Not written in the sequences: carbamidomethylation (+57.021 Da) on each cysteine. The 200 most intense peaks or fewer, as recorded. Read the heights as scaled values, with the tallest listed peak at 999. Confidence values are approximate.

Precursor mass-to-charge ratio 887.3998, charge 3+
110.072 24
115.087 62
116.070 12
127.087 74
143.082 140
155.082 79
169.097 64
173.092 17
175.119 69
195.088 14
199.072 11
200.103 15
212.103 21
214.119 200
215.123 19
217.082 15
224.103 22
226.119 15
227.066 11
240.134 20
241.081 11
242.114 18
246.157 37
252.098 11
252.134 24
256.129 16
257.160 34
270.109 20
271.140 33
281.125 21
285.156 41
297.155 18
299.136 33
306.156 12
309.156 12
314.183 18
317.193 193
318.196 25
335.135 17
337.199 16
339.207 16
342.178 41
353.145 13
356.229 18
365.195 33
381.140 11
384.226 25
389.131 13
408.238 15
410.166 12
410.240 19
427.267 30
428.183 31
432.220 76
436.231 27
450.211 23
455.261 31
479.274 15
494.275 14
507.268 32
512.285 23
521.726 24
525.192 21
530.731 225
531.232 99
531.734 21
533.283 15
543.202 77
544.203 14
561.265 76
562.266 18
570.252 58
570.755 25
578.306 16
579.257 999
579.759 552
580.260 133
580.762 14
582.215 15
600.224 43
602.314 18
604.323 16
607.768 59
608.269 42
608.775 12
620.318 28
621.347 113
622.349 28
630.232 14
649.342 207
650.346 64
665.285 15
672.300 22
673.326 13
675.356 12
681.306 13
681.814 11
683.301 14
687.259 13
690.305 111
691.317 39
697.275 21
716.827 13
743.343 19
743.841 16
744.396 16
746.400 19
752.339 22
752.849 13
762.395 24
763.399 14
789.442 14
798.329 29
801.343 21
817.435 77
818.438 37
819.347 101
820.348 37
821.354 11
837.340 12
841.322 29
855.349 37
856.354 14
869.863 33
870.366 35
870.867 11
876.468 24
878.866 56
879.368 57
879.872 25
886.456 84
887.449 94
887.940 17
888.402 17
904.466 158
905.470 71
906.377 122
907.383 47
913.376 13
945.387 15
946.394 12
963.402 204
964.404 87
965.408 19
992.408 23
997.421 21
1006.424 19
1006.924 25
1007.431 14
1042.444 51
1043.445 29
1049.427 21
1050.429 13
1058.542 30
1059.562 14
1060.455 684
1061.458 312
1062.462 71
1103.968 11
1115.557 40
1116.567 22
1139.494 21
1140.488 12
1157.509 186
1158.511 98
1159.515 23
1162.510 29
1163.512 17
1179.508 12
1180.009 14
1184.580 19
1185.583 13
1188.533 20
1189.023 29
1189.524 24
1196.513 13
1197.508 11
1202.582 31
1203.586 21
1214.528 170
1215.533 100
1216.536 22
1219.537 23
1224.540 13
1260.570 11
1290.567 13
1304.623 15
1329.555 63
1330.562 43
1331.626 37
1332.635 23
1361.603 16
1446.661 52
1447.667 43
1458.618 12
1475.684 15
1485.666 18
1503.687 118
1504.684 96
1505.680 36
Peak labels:
y1 +R 175.12
y2 +A 246.16
y3 +A 317.19
y4 +D 432.22
y5 +E 561.27
y6 +E 690.31
y7 +E 819.35
y8 +S 906.38
y9 +G 963.40
y10 +P 1060.46
y10^2 530.73
y11 +P 1157.51
y11^2 579.26
y12 +G 1214.53
y12^2 607.77
y13 +D 1329.56
y13^2 665.29
y18^2 878.87
y21^2 +PAS 1006.42
b2 +AA 143.08
b3 +A 214.12
b4 +A 285.16
b5 +G 342.18
b6 +L 455.26
b7 +G 512.29
b8 +H 649.34
b9 +P 746.40
b10 +A 817.44
b11 +S 904.47
b13 +PG 1058.54
b14 +G 1115.56
b15 +S 1202.58
b16 +E 1331.63
b17 +D 1446.66
b18 +G 1503.69
b18^2 752.34
y6-H2O 672.30
y7-H2O 801.34
y9-H2O 945.39
y10-H2O 1042.44
y10-H2O^2 521.73
y11-H2O 1139.49
y11-H2O^2 570.25
y12-H2O 1196.51
y18-H2O^2 869.86
y19-H2O^2 913.38
y21-H2O^2 997.42
y25-H2O^2 1179.51
b7-H2O 494.28
b15-H2O 1184.58
b18-H2O 1485.67
b18-H2O^2 743.34
a2 115.09
a4 257.16
a5 314.18
a6 427.27
a8 621.35
a10 789.44
a11 876.47
a18 1475.68
int PG-CO 127.09
int PG 155.08
int PA 169.10
int GH 195.09
int SE-H2O 199.07
int AAG 200.10
int PGG 212.10
int SE 217.08
int SPG-H2O 224.10
int SPG 242.11
int GPP 252.13
int PAS 256.13
int DGP 270.11
int AAAG 271.14
int SPGG 299.14
int HPA 306.16
int GPPG 309.16
int GLGH 365.20
int GSED 389.13
int PGGSED 543.20
immonium H 110.07
b3 13C 215.12
y3 13C 318.20
y10^2 13C 531.23
y10^2 13C2 531.73
int PGGSED 13C 544.20
y5 13C 562.27
y11-H2O^2 13C 570.76
y11^2 13C 579.76
y11^2 13C2 580.26
y11^2 13C3 580.76
y12^2 13C 608.27
y12^2 13C2 608.78
a8 13C 622.35
b8 13C 650.35
b18-H2O^2 13C 743.84
b10 13C 818.44
y7 13C 820.35
y7 13C2 821.35
y18-H2O^2 13C 870.37
y18-H2O^2 13C2 870.87
y18^2 13C 879.37
y18^2 13C2 879.87
b11 13C 905.47
y8 13C 907.38
y9-H2O 13C 946.39
y9 13C 964.40
y9 13C2 965.41
y21^2 13C 1006.92
y21^2 13C2 1007.43
y10-H2O 13C 1043.45
y10 13C 1061.46
y10 13C2 1062.46
b14 13C 1116.57
y11-H2O 13C 1140.49
y11 13C 1158.51
y11 13C2 1159.52
y25-H2O^2 13C 1180.01
b15-H2O 13C 1185.58
y12-H2O 13C 1197.51
b15 13C 1203.59
y12 13C 1215.53
y12 13C2 1216.54
y13 13C 1330.56
b16 13C 1332.64
b17 13C 1447.67
b18 13C 1504.68
b18 13C2 1505.68
Putative peptide: AAAAGLGHPASPGGSEDGPPGSEEEDAAR, 0.99
Mods: none; Precursor error: +1.1 ppm; Intensity explained: 85%; Measured neutral mass: 2659.178 Da; Order not shown by the fragments: P12-G13

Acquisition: Conditions of this sample: run type: standard. Fragmentation = HCD. The sample consists of synthetic peptides.